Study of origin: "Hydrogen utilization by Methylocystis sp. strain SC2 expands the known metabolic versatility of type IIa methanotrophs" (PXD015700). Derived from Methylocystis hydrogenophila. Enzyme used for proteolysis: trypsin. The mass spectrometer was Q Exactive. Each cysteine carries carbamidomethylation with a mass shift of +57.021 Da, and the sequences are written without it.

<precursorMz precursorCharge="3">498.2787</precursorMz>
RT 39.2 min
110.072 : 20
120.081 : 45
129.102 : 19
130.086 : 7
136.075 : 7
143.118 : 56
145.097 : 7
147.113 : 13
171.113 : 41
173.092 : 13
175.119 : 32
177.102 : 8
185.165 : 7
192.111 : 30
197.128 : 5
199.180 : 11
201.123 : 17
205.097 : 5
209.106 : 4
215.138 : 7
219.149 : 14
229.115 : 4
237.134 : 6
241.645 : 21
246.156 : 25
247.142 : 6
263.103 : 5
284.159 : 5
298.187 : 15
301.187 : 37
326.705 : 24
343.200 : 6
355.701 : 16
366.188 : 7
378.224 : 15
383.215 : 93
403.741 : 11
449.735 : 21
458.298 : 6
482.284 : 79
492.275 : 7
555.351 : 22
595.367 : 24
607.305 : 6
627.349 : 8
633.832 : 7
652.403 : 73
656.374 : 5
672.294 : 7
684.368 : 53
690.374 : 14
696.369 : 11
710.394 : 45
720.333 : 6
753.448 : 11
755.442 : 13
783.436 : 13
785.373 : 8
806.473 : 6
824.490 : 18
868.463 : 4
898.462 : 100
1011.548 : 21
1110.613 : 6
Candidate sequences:
* IIRDEGVDIVHAR (probable, 95%)
Modified residues: none | Theoretical neutral mass: 1491.8158 Da | Precursor error: -1.0 ppm | Order not fixed by the main ion series: R3-E5
Fragment annotation: 110.07 = H immonium, 175.12 = y(1), 192.11 = y(3)^2, 199.18 = a(2), 237.13 = internal VH, 241.65 = y(4)^2, 246.16 = y(2), 298.19 = y(5)^2, 355.70 = y(6)^2, 366.19 = y(3)-NH3, 383.22 = y(3), 449.74 = b(8)^2, 482.28 = y(4), 492.28 = prec-H2O^3, 595.37 = y(5), 627.35 = b(5), 633.83 = y(11)^2, 656.37 = a(6), 684.37 = b(6), 690.37 = y(12)^2, 710.39 = y(6), 755.44 = a(7), 783.44 = b(7), 898.46 = b(8), 1011.55 = b(9), 1110.61 = b(10)